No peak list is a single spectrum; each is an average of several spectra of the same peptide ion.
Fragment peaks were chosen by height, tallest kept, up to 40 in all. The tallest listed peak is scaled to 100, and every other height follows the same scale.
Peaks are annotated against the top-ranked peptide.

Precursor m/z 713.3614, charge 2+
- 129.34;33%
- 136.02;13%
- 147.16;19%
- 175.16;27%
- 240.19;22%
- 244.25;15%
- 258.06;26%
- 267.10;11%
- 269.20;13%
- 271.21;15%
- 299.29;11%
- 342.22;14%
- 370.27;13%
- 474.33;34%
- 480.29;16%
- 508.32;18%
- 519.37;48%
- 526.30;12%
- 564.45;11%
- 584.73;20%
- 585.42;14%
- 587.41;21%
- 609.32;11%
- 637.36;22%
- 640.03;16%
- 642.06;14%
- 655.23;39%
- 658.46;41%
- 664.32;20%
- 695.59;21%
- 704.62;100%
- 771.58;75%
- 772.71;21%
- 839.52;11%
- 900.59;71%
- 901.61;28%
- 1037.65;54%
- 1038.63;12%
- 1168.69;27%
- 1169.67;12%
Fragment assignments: 175.16 = y1, 240.19 = b2-H2O, 258.06 = b2, 474.33 = y4, 508.32 = b4-H2O, 519.37 = y9++, 526.30 = b4, 587.41 = y5, 637.36 = b5-H2O, 640.03 = y11-H2O++, 655.23 = b5, 658.46 = y6, 704.62 = precursor-H2O++, 771.58 = y7, 772.71 = y7 isotope, 839.52 = b7, 900.59 = y8, 901.61 = y8 isotope, 1037.65 = y9, 1038.63 = y9 isotope, 1168.69 = y10, 1169.67 = y10 isotope
Candidate: EQMHELALGLER, very high, 99%
Mods: none
Intensity explained: 72%
Backbone bonds with an ion: 8 of 11

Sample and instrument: The biological material was derived from Zea mays. Precursors were fragmented using HCD. Fragments were measured at unit resolution, so match them within 0.5 m/z.